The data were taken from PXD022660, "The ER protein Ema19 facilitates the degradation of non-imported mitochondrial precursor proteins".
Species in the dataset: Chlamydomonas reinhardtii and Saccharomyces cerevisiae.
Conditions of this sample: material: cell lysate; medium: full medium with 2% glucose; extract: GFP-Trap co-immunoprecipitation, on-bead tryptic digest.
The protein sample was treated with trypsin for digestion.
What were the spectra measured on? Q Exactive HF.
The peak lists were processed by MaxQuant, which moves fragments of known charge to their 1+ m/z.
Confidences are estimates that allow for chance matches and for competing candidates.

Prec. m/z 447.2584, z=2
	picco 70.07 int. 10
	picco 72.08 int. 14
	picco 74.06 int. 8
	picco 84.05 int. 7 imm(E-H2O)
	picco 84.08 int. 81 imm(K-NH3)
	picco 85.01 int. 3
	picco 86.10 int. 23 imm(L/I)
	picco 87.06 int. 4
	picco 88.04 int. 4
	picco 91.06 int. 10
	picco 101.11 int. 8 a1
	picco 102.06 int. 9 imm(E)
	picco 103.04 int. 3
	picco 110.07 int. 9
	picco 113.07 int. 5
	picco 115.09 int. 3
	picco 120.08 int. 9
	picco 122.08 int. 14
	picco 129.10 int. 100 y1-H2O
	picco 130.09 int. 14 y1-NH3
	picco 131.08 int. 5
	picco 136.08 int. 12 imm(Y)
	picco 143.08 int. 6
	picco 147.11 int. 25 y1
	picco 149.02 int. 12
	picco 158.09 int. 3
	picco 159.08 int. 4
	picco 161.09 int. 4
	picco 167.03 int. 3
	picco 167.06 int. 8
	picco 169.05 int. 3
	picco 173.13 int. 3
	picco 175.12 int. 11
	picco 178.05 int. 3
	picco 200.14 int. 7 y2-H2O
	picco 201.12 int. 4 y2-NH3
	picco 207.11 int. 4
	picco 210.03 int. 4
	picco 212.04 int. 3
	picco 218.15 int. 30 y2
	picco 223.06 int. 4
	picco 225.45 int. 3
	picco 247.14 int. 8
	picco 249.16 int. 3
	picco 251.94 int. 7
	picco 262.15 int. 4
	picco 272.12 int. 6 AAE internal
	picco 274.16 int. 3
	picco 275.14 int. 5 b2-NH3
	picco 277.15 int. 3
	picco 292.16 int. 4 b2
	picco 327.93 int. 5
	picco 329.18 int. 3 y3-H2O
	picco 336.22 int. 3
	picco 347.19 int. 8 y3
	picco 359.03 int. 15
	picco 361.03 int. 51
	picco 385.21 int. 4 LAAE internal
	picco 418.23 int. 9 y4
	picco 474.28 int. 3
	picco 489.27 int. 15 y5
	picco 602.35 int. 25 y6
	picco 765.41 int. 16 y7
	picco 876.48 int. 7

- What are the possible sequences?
  * KYLAAEAK	0.99